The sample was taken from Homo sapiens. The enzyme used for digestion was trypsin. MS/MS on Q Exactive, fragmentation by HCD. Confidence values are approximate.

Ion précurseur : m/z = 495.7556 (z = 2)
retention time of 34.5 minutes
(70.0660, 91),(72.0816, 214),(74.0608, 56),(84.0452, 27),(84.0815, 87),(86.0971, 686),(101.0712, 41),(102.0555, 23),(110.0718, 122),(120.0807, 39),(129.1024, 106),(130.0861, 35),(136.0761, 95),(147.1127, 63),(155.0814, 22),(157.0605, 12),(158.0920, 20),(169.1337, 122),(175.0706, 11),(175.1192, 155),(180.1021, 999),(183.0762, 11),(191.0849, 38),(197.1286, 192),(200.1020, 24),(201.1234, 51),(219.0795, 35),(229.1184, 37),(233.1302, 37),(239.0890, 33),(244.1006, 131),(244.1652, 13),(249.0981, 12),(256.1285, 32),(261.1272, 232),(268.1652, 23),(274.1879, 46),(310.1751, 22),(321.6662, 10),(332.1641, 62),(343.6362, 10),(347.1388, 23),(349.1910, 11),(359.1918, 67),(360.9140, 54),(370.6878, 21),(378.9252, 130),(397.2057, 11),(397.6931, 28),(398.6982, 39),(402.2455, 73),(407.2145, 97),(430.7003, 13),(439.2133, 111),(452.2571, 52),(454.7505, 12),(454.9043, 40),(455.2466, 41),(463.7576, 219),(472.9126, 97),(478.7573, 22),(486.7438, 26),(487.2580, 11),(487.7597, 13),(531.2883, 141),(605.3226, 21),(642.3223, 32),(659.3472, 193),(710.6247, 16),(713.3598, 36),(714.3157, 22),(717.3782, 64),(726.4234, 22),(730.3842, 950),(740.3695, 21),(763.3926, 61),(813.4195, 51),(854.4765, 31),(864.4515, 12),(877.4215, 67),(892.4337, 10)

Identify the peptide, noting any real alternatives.
LM[Oxidation]AQEQVR
Probability: 0.99
Alternatives: none in contention

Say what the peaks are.
730.3842 y6 | 86.0971 imm. L/I | 261.1272 b2 | 463.7576 parent-CH4SO²⁺ | 72.0816 imm. V | 659.3472 y5 | 197.1286 b2-CH4SO | 175.1192 y1 | 531.2883 y4 | 439.2133 y7²⁺ | 407.2145 y7-CH4SO²⁺ | 402.2455 y3 | 877.4215 y7 | 332.1641 b3 | 813.4195 y7-CH4SO | 274.1879 y2 | 101.0712 imm. Q | 191.0849 int(M[Oxidation]A-CO) | 233.1302 a2 | 713.3598 y6-NH3 | 219.0795 int(M[Oxidation]A) | 642.3223 y5-NH3 | 84.0452 imm. E-H2O | 200.1020 int(AQ) | 102.0555 imm. E | 347.1388 int(M[Oxidation]AQ) | 268.1652 b3-CH4SO | 158.0920 y1-NH3 | 430.7003 y7-NH3²⁺ | 321.6662 y5-NH3²⁺

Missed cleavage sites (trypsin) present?
None were missed.

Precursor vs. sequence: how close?
The expected m/z is 495.7555, making the error +0.2 ppm.

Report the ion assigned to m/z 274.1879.
Ion: y2. m/z: 274.1879. Corresponds to the last 2 residues (VR), charge 1+.